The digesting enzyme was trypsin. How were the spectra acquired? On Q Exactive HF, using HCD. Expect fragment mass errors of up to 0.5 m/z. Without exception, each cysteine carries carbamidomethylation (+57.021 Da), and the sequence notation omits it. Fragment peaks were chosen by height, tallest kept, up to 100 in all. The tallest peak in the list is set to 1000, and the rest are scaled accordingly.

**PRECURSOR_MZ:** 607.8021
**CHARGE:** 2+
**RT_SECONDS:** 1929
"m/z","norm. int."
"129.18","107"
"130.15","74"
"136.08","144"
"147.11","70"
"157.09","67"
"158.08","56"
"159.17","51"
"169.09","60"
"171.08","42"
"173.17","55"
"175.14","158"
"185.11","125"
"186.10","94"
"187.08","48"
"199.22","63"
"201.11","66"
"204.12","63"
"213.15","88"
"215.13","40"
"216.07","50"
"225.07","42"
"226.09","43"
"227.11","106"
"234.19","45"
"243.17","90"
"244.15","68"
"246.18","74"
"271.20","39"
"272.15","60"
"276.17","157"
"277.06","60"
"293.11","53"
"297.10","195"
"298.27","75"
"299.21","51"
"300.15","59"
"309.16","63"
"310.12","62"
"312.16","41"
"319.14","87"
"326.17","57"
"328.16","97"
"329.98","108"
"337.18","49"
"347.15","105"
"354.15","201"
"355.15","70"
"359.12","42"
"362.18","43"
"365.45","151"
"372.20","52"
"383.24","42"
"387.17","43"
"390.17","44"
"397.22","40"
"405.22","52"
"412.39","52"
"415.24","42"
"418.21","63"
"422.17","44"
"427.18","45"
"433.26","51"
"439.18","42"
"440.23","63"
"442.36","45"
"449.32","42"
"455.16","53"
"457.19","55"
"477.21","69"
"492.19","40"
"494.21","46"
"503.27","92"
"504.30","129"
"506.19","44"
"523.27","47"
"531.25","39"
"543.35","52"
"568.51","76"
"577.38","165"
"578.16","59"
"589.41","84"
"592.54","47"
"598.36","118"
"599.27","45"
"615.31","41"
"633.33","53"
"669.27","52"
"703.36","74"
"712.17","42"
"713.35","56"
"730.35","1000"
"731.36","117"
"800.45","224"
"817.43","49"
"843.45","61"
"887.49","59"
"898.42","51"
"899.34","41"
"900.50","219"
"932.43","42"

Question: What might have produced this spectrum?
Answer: EGQGLPEVETR, probability 99%

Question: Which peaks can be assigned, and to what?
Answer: 175.14 = y1+; 276.17 = y2+; 405.22 = y3+; 504.30 = y4+; 633.33 = y5+; 730.35 = y6+; 843.45 = y7+; 900.50 = y8+; 372.20 = b4+; 157.09 = y1-H2O+; 387.17 = y3-H2O+; 615.31 = y5-H2O+; 713.35 = y6-NH3+; 169.09 = b2-H2O+; 297.10 = b3-H2O+; 354.15 = b4-H2O+; 731.36 = y6+ M+1

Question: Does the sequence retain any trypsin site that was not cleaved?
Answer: Missed cleavages: none.

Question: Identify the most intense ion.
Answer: It is y6+ at m/z 730.35: the last 6 residues (PEVETR), charge 1+.